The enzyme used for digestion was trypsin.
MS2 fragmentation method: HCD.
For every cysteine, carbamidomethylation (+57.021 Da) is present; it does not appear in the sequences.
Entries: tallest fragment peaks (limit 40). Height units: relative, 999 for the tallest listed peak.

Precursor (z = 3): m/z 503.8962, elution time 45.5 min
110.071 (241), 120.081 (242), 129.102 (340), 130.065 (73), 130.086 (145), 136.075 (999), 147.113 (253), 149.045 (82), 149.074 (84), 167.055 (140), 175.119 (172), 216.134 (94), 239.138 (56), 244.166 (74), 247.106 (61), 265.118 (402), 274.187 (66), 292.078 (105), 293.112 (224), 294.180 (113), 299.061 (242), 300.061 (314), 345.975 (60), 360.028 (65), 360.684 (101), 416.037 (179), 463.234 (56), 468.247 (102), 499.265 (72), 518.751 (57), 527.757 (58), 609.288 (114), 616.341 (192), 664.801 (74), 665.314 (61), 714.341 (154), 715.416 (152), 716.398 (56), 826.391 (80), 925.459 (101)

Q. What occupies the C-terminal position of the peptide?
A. Residue: lysine (K).

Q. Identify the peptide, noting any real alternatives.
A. YEYEVDKDFSSK (99%)

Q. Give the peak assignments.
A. immonium Y = 136.075, a2 = 265.118, y1-H2O = 129.102, y1 = 147.113, immonium F = 120.081, b2 = 293.112, y1-NH3 = 130.086, y10++ = 609.288, y4 = 468.247, y8 = 925.459, y2-H2O = 216.134, y7 = 826.391, y11-H2O++ = 664.801, y9++ = 527.757, y9-H2O++ = 518.751, y8++ = 463.234

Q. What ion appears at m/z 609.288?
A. The ion observed at m/z 609.288 is y10++. It represents the last 10 residues (YEVDKDFSSK), charge 2+.

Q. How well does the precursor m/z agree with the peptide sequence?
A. The error is -0.2 ppm, given a calculated m/z of 503.8963.

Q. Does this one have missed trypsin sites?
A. The peptide has 1, after K7.